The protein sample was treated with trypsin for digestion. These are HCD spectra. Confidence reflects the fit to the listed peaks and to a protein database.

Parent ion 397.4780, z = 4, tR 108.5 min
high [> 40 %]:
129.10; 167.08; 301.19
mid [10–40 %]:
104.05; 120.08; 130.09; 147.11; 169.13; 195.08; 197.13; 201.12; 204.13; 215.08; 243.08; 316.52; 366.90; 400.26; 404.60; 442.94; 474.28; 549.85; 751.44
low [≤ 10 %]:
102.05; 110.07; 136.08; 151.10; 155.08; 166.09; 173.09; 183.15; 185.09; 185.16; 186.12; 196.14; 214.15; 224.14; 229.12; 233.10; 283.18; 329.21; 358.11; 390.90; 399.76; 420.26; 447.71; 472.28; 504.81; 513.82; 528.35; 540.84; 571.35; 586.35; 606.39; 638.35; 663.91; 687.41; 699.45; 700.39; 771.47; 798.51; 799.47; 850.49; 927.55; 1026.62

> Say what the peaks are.
147.11 -> y1 | 204.13 -> y2 | 301.19 -> y3 | 151.10 -> y3(2+) | 400.26 -> y4 | 528.35 -> y5 | 329.21 -> y9(3+) | 549.85 -> y10(2+) | 366.90 -> y10(3+) | 606.39 -> y11(2+) | 404.60 -> y11(3+) | 663.91 -> y12(2+) | 442.94 -> y12(3+) | 129.10 -> y1-18 | 130.09 -> y1-17 | 186.12 -> y2-18 | 283.18 -> y3-18 | 540.84 -> y10-18(2+) | 243.08 -> b2-18 | 358.11 -> b3-18 | 102.05 -> a1 | 233.10 -> a2 | 104.05 -> immonium M

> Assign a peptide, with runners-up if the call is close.
* EMDLLRTTVKVPGK, 0.99

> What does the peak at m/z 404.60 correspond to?
m/z 404.60 represents y11(3+), namely the last 11 residues (LLRTTVKVPGK), charge 3+.

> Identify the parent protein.
Arf-GAP with GTPase, ANK repeat and PH domain-containing protein 2 (AGAP2, Q99490), residues 725 to 738.

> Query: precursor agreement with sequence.
Calculation gives m/z 397.4788, hence an error of -2.1 ppm.